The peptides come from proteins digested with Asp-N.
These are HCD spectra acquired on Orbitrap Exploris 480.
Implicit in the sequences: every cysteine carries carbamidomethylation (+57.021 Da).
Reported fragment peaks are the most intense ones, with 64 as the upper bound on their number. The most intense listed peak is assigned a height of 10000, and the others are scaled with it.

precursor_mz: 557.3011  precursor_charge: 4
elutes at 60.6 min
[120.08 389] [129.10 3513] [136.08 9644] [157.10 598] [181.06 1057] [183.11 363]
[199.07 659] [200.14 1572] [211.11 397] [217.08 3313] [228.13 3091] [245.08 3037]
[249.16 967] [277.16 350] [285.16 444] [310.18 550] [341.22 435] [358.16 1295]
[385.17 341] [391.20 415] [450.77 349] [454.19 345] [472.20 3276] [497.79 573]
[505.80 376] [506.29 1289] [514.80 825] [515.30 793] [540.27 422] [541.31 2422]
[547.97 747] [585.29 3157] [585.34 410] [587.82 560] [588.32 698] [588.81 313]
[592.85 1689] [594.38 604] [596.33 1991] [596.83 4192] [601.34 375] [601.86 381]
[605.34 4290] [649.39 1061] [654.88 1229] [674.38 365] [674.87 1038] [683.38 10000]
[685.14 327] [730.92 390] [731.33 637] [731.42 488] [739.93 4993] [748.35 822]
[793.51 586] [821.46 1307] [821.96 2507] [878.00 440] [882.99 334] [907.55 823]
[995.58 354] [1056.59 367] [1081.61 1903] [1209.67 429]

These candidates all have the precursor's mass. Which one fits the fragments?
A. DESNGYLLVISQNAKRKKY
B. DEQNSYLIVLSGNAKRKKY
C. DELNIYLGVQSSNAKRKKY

Option C. Counting the matched b and y ions gives 5 for A, 5 for B and 20 for C.

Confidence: confident
Annotation:
mz,ion
129.10,internal GV-CO
136.08,Imm-Y
157.10,internal GV
200.14,internal AK
217.08,a(2)
228.13,internal LN
245.08,b(2)
249.16,internal IY-CO
277.16,internal IY
285.16,internal GVQ
310.18,y(2)
341.22,internal LNI
358.16,b(3)
391.20,internal NIY
454.19,b(4)-H2O
472.20,b(4)
497.79,y(8) 2+
541.31,y(9) 2+
547.97,y(14) 3+
585.29,b(5)
594.38,y(4)
596.33,y(10)-H2O 2+
596.83,y(10)-NH3 2+
605.34,y(10) 2+
654.88,y(11) 2+
674.38,y(12)-H2O 2+
674.87,y(12)-NH3 2+
683.38,y(12) 2+
730.92,y(13)-H2O 2+
731.33,b(6)-NH3
731.42,y(13)-NH3 2+
739.93,y(13) 2+
748.35,b(6)
793.51,y(6)
821.46,y(14) 2+
821.96,y(14) 2+ isotope
878.00,y(15) 2+
907.55,y(7)
1081.61,y(9)
1209.67,y(10)